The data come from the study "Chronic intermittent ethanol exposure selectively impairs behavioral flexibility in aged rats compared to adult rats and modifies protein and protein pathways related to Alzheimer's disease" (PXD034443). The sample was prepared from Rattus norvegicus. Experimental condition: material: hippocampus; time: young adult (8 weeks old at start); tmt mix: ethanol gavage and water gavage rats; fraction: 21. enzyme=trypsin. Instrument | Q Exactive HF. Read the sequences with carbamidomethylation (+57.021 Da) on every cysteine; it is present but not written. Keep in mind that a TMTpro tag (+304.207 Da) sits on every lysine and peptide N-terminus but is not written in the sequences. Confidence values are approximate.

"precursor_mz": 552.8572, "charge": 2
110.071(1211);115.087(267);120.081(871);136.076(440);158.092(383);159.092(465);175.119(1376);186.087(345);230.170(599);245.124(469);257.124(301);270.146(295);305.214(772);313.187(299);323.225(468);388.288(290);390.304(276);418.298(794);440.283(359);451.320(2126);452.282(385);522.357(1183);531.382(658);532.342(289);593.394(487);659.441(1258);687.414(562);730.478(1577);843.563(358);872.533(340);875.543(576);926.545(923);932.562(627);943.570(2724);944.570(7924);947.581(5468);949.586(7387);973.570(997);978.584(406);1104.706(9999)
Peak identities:
  1104.706 prec+
  730.478 b4+
  175.119 y1+
  659.441 b3+
  418.298 b1+
  305.214 intact tag
  531.382 b2+
  687.414 y6+
  245.124 y2-NH3+
  158.092 y1-NH3+
  843.563 b5+
  390.304 a1+
ID: LLQAISR [fairly confident]
Formula: C43[13C]7H90N12[15N]2O13 | Calculated monoisotopic mass: 1103.6987 Da | Mass error: +1.0 ppm | Share of listed intensity explained: 33% | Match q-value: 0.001 | Taxon: Rattus norvegicus | Residues the ladder does not order: none